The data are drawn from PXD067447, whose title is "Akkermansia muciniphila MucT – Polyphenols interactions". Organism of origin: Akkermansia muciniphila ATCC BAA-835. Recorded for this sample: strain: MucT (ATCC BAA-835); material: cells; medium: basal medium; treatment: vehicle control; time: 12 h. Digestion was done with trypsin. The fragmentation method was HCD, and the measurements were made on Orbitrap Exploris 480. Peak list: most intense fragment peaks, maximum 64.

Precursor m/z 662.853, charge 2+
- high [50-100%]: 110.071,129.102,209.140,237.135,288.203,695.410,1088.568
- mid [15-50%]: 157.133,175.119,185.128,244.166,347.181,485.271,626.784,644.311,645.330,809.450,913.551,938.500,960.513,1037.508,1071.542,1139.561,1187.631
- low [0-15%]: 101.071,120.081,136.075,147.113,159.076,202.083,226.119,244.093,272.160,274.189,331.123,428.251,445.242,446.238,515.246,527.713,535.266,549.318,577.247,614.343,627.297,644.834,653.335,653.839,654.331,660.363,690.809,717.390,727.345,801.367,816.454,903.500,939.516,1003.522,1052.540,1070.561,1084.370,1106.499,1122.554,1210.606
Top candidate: HVQGSVSGGIDLR (99%)
PTMs: none
Formula: C55H93N19O19
Matched intensity: 44%
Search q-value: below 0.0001
From protein: AsmA-like C-terminal domain-containing protein (Amuc_1323, B2UKM4)
Protein positions: 282-294
Species: Akkermansia muciniphila
Marked peaks:
- 101.071: Imm-Q
- 110.071: Imm-H
- 175.119: y1
- 202.083: SGG internal
- 209.140: a2
- 237.135: b2
- 288.203: y2
- 347.181: b3-H2O
- 653.839: prec-H2O++
- 654.331: prec-NH3++
- 717.390: y7
- 816.454: y8
- 903.500: y9
- 960.513: y10
- 1037.508: b11
- 1070.561: y11-H2O
- 1071.542: y11-NH3
- 1088.568: y11
- 1187.631: y12